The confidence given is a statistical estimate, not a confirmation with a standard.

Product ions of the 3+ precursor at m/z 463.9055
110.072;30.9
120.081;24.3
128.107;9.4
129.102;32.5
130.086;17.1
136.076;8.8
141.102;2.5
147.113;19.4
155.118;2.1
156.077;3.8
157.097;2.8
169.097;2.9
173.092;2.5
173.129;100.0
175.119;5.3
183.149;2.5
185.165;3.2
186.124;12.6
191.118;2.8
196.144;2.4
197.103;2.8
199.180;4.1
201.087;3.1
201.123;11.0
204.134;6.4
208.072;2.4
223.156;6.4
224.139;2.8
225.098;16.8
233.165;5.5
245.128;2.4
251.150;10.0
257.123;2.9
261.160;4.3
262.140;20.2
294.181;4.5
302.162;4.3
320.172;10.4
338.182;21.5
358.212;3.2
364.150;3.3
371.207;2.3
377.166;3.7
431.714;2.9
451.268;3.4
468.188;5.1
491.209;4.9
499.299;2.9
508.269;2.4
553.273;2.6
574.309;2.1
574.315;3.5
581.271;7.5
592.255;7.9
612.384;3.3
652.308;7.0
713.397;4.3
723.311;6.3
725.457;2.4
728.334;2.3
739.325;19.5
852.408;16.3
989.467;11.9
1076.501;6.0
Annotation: 110.07 -> H immonium | 120.08 -> F immonium | 129.10 -> y1-H2O | 130.09 -> y1-NH3 | 147.11 -> y1 | 173.13 -> a2 | 197.10 -> int(SH-CO) | 201.12 -> b2 | 223.16 -> int(HL-CO) | 225.10 -> int(SH) | 233.17 -> int(LF-CO) | 251.15 -> int(HL) | 261.16 -> int(LF) | 262.14 -> y2 | 320.17 -> int(ISH-H2O) | 338.18 -> int(ISH) | 377.17 -> y3 | 451.27 -> int(IISH) | 491.21 -> y4 | 592.26 -> y5 | 739.33 -> y6 | 852.41 -> y7 | 989.47 -> y8 | 1076.50 -> y9
Likeliest peptide: SIISHLFTNDDK
Chance of being right: 0.99
Modifications: none; Formula: C61H96N16O21; Theoretical neutral mass: 1388.6936 Da; Backbone bonds with an ion: 10 of 11; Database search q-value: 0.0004; Order taken from the database: S1-I2

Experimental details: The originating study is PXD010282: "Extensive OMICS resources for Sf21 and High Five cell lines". Species listed for the study: Spodoptera frugiperda and Trichoplusia ni. The sample: strain: Sf21; material: cells; extract: tryptic peptides, high pH reversed-phase prefractionated; method: MaxQuant Andromeda peak list, HCD FTMS. The proteins underwent trypsin digestion. Multiply charged fragments may be listed at their singly charged m/z, since the data were charge-deconvoluted.